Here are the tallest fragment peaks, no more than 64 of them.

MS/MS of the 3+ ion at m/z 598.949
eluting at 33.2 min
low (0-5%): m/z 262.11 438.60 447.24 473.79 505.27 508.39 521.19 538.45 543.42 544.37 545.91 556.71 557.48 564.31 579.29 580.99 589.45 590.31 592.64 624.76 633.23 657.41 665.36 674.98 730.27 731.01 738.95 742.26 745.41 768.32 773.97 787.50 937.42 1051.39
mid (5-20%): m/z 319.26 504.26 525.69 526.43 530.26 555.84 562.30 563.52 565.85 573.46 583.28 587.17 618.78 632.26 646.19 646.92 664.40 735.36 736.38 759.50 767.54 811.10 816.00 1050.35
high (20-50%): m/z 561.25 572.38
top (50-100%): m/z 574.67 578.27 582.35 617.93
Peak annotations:
b10++	582.35
b11++	617.93
y6	561.25
y5	504.26
y7	632.26
b9++	525.69
b12++	646.19
y6 isotope	562.30
b15++	767.54
b9	1050.35
b6	735.36
b6 isotope	736.38
y7 isotope	633.23
b9 isotope	1051.39
b8	937.42
y5 isotope	505.27
y8	745.41
y2	262.11
y4	447.24
Putative IDs:
1. MNTEC(cam)VAMLLAGGQGSR | confident, 99%
PTMs: carbamidomethylation on C5; Elemental formula: C71H123N23O25S3; Calculated monoisotopic mass: 1793.8223 Da; Bonds covered: 8 of 16; Protein: Glucose-1-phosphate adenylyltransferase (glgC, A0AAC9QTF4); Species: Eubacterium limosum; Neutral mass: 1793.825 Da

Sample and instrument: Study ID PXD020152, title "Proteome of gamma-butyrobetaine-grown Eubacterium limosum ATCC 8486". Sample organism: Eubacterium limosum. The sample: strain: ATCC 8486; genome: CP019962.1; material: cells; treatment: gamma-butyrobetaine as growth substrate; dose: 50 mM; medium: defined anaerobic low salt medium. Peptides were produced with trypsin as the protease. Tandem mass spectra were obtained on Orbitrap Fusion. Fragment m/z values are accurate only to about 0.5.